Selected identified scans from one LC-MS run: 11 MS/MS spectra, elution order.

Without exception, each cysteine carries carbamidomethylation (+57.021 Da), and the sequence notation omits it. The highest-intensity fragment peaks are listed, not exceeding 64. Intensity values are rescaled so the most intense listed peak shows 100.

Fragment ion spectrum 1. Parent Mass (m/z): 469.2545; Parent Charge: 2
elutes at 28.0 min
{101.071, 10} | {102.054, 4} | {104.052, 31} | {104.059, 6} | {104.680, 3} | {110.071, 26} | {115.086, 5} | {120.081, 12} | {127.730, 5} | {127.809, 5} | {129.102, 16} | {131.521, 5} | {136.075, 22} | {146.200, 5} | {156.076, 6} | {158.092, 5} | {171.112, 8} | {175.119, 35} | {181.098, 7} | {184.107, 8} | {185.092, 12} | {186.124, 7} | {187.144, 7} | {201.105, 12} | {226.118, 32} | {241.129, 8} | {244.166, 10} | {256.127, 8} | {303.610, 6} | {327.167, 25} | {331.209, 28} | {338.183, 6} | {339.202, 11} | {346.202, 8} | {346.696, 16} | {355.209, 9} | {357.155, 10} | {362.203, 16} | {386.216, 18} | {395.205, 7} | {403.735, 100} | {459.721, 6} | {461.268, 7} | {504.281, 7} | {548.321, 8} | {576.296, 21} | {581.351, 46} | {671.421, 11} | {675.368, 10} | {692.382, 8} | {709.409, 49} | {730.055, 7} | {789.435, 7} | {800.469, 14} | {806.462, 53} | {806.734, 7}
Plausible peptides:
1) MPQLHGVR, confident
Modifications: none
Matched intensity: 58%
Organism: Homo sapiens
Fragment matches:
- Imm-Q, 101.07
- Imm-M, 104.05
- Imm-H, 110.07
- y1-NH3, 158.09
- y1, 175.12
- a2, 201.11
- int(PQ), 226.12
- y3, 331.21
- int(PQL), 339.20
- y6-NH3(2+), 346.70
- y6(2+), 355.21
- b3, 357.16
- y7(2+), 403.74
- y5, 581.35
- y6-NH3, 692.38
- y6, 709.41
- y7-NH3, 789.44
- y7, 806.46
Likely interfering peptide: KHTLSYVDVGTGK [z=3] - y4 362.20, y5 461.27, y6 576.30, y7 675.37

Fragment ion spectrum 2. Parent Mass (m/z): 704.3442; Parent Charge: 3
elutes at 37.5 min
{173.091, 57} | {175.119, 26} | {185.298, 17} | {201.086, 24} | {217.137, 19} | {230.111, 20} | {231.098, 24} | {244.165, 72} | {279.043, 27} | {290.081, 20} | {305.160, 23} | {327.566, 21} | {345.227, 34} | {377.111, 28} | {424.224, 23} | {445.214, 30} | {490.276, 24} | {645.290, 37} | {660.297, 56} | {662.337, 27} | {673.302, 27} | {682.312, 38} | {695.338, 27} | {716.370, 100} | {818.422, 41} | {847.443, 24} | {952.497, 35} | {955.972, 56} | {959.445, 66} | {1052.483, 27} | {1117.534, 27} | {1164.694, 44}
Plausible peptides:
1) AEGSMAQLPHHHVPEPAFR, fairly confident
Modifications: none
Matched intensity: 39%
Organism: Homo sapiens
Fragment matches:
- a2, 173.09
- y1, 175.12
- b2, 201.09
- a3, 230.11
- y2-NH3, 305.16
- y4, 490.28
- y11(2+), 662.34
- y6, 716.37
- y14(2+), 818.42
- y8, 952.50
- y17(2+), 955.97

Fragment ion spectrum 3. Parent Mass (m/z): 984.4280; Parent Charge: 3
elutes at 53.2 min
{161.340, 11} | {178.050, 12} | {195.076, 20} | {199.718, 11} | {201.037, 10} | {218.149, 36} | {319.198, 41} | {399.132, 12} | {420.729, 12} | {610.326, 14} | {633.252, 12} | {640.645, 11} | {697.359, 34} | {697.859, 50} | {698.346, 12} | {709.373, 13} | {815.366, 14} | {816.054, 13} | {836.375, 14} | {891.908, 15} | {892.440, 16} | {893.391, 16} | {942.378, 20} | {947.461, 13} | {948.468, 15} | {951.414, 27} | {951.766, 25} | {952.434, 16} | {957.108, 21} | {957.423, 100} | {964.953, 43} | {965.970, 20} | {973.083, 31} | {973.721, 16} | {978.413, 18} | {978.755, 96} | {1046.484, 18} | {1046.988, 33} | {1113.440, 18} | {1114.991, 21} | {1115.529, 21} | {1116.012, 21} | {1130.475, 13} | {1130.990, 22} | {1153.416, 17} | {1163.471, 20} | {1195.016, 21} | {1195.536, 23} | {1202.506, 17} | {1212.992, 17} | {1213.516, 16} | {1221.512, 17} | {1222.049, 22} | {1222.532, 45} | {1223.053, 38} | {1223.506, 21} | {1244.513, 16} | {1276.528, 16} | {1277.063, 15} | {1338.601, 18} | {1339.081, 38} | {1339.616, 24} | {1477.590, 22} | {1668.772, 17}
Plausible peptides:
1) QM[Oxidation]GTECHYFICDVGNREEVYQTAK, fairly confident
Modifications: oxidation on M2
Matched intensity: 34%
Organism: Homo sapiens
Fragment matches:
- y2, 218.15
- y3, 319.20
- y5, 610.33
- b10-H2O(2+), 633.25
- y12(2+), 697.36
- y12(2+) M+1, 697.86
- y16(2+), 964.95
- prec-H2O(3+), 978.41
- prec-NH3(3+), 978.76
- y17(2+), 1046.48
- y17(2+) M+1, 1046.99
- b18-NH3(2+), 1113.44
- b9-NH3, 1153.42
- y19(2+), 1195.02
- b20-NH3(2+), 1244.51
- y22(2+), 1338.60
- y14, 1668.77

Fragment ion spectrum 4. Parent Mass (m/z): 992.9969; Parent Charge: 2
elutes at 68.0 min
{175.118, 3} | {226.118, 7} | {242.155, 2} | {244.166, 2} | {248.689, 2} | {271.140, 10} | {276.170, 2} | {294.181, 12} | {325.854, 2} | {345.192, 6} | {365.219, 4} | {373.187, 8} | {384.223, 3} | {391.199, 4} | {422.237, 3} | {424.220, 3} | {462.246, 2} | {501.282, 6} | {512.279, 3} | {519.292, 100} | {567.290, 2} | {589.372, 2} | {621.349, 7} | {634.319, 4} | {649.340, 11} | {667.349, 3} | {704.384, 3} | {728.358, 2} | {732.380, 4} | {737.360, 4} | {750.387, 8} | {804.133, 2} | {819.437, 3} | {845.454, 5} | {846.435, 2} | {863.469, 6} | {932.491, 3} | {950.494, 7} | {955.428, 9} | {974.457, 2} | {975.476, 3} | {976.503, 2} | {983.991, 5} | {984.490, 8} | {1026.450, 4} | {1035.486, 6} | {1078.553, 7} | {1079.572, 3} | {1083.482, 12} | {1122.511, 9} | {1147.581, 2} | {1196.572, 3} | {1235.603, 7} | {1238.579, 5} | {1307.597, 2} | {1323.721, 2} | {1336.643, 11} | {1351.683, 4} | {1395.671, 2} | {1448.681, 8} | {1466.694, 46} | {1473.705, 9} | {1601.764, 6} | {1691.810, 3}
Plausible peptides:
1) AAQIGAHTLSGACLDPGAFK, confident
Modifications: only the fixed ones
Matched intensity: 78%
Organism: Homo sapiens
Fragment matches:
- int(PGA), 226.12
- b3, 271.14
- y2-H2O, 276.17
- y2, 294.18
- y3, 365.22
- int(PGAF), 373.19
- b4, 384.22
- y4, 422.24
- b5-NH3, 424.22
- b6, 512.28
- y5, 519.29
- y6, 634.32
- b7, 649.34
- y14-H2O(2+), 728.36
- b8-H2O, 732.38
- y14(2+), 737.36
- b8, 750.39
- b9-H2O, 845.45
- b9-NH3, 846.44
- b9, 863.47
- b10-H2O, 932.49
- b10, 950.49
- prec-H2O(2+), 983.99
- prec-NH3(2+), 984.49
- y10, 1035.49
- b12, 1078.55
- y11, 1122.51
- y12, 1235.60
- b13, 1238.58
- y13, 1336.64
- b14, 1351.68
- b15-H2O, 1448.68
- b15, 1466.69
- y14, 1473.71
- y16, 1601.76
- b18, 1691.81

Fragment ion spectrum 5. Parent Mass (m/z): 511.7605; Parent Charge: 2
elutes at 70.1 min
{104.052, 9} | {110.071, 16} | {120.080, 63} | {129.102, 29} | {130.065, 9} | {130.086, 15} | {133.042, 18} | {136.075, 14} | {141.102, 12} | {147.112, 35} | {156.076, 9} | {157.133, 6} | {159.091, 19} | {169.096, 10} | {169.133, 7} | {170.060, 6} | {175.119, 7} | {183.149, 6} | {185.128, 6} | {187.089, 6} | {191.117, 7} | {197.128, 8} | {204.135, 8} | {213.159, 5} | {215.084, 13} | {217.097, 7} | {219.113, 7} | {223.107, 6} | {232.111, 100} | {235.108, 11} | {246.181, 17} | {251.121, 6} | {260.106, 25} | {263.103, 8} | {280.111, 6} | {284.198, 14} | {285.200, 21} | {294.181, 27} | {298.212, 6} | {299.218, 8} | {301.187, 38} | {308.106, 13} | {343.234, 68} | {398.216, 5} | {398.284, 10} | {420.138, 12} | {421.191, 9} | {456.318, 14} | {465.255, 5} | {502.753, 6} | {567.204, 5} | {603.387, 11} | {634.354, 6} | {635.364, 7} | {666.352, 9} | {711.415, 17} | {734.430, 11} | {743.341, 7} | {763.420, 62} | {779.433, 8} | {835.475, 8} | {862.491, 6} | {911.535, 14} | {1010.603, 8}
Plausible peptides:
1) CVCFLPVK, confident
Modifications: only the fixed ones
Matched intensity: 55%
Organism: Homo sapiens
Fragment matches:
- Imm-F, 120.08
- y1-H2O, 129.10
- y1-NH3, 130.09
- a1, 133.04
- y1, 147.11
- int(PV-CO), 169.13
- int(PV), 197.13
- a2, 232.11
- y2, 246.18
- b2, 260.11
- int(CF-CO), 280.11
- int(CF), 308.11
- y3, 343.23
- b3, 420.14
- int(CFL), 421.19
- y4, 456.32
- prec-H2O(2+), 502.75
- b4, 567.20
- y5, 603.39
- y6, 763.42
- y7, 862.49

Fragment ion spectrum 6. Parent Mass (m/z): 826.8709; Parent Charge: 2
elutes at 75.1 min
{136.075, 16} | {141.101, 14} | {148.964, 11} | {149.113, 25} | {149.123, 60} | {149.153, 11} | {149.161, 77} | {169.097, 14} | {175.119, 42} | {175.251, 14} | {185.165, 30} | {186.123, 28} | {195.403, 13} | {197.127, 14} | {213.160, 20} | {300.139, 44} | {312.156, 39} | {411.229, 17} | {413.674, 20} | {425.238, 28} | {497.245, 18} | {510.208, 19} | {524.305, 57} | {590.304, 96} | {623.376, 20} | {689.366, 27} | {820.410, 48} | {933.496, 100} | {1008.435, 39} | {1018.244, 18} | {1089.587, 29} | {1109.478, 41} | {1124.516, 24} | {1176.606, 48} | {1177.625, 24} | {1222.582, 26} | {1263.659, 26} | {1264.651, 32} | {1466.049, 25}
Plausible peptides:
1) MPAMLTGLCQGCGTR, fairly confident
Modifications: only the fixed ones
Matched intensity: 15%
Organism: Homo sapiens
Fragment matches:
- y1, 175.12
- b3, 300.14
- y9, 1008.44
- y10, 1109.48
- y11, 1222.58

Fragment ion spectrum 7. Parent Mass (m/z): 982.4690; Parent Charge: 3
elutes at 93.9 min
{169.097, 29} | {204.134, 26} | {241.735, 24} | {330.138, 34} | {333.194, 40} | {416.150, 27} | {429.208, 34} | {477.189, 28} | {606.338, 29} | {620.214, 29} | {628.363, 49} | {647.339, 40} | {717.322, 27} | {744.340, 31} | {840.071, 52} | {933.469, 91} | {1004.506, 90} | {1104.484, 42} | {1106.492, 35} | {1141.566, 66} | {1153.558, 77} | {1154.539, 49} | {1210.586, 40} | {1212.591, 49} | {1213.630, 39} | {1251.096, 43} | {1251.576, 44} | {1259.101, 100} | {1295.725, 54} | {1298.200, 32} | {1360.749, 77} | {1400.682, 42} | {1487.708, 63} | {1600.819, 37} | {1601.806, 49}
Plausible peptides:
1) VGGTNPNGGSFEEVLSSTAHASAQSLAGGSR, fairly confident
Modifications: none
Matched intensity: 47%
Organism: Homo sapiens
Fragment matches:
- int(GGTN), 330.14
- b5, 429.21
- y7, 647.34
- y10, 933.47
- y11, 1004.51
- y12, 1141.57
- y24(2+), 1153.56
- y25(2+), 1210.59
- y13, 1212.59
- y26(2+), 1259.10
- y15, 1400.68
- y16, 1487.71
- y17, 1600.82

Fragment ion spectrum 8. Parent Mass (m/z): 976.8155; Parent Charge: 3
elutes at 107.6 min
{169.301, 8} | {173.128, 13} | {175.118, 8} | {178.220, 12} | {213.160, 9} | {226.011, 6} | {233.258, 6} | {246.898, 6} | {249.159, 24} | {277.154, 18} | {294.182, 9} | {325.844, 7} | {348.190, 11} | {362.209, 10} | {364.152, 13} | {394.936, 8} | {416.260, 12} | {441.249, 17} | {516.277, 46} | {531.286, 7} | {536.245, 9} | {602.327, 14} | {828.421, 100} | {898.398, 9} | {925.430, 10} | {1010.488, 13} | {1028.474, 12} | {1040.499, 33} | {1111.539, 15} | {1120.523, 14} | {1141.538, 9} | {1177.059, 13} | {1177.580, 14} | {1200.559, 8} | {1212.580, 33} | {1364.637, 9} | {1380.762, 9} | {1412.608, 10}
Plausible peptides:
1) IYAEVLGYGLSGDAGHITAPDPEGEGALR, fairly confident
Modifications: none
Matched intensity: 58%
Organism: Homo sapiens
Fragment matches:
- y1, 175.12
- int(VL), 213.16
- a2, 249.16
- b2, 277.15
- b3, 348.19
- int(YAE), 364.15
- y4, 416.26
- y6, 602.33
- y8, 828.42
- y19(2+), 925.43
- y21(2+), 1010.49
- y10, 1040.50
- y11, 1111.54
- y23(2+), 1120.52
- y24(2+), 1177.06
- y12, 1212.58

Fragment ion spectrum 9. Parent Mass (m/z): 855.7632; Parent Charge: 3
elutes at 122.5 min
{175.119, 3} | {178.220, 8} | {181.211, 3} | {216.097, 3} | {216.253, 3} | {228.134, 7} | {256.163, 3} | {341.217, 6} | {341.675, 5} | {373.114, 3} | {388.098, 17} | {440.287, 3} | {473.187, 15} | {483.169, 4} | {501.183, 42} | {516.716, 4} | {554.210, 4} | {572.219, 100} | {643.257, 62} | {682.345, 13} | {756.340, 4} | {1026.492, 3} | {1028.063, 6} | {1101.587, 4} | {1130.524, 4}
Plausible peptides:
1) VQIVSIKDYFLEFEGDPHCLR, fairly confident
Modifications: only the fixed ones
Matched intensity: 11%
Organism: Homo sapiens
Fragment matches:
- y1, 175.12
- b2, 228.13
- b3, 341.22
- y5(2+), 341.68
- b4, 440.29
- y5, 682.35

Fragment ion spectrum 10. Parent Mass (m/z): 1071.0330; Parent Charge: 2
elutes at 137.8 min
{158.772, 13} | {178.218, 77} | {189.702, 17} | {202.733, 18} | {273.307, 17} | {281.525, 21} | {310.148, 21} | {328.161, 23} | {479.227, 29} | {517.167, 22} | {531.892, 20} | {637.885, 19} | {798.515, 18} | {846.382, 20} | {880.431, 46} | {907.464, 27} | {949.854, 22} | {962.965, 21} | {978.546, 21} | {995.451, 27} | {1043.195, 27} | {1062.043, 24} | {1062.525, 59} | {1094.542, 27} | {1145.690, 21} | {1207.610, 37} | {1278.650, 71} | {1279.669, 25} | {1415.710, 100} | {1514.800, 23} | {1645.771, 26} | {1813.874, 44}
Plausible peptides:
1) QAQPAMVHALVDCLGEFVR, fairly confident
Modifications: only the fixed ones
Matched intensity: 61%
Organism: Homo sapiens
Fragment matches:
- b3-H2O, 310.15
- b3, 328.16
- b5-NH3, 479.23
- b8-NH3, 846.38
- y7, 880.43
- y16(2+), 907.46
- y17-NH3(2+), 962.97
- y8, 995.45
- prec-H2O(2+), 1062.04
- prec-NH3(2+), 1062.53
- y9, 1094.54
- y10, 1207.61
- y11, 1278.65
- y12, 1415.71
- y13, 1514.80
- y16, 1813.87

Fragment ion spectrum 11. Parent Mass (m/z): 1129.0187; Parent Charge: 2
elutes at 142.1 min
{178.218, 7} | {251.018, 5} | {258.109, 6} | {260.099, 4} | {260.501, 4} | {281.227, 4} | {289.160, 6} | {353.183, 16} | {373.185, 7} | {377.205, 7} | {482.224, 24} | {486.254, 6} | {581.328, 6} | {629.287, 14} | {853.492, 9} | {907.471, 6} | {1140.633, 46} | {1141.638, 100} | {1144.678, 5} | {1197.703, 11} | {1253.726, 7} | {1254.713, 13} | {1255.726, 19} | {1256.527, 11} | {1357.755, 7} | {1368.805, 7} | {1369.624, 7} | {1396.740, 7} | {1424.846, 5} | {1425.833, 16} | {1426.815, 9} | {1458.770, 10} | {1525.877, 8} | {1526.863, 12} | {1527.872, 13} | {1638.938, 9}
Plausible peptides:
1) [Gln->pyro-Glu]-QLQEFSTAIEEYNCALTEK, fairly confident
Modifications: cyclisation to pyroglutamate on the N-terminus
Matched intensity: 18%
Organism: Homo sapiens
Fragment matches:
- b3, 353.18
- y3, 377.21
- b4, 482.22
- b5, 629.29
- y10, 1256.53
- y11, 1369.62

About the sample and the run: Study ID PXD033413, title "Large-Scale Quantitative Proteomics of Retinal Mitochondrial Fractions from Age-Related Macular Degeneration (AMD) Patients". Sample: Homo sapiens. Conditions of this sample: material: retinal pigment epithelium, organelle-enriched fraction; clinical group: no AMD (Minnesota Grading System stage 1). The peptides come from proteins digested with trypsin. Note that the instrument was Orbitrap Fusion Lumos.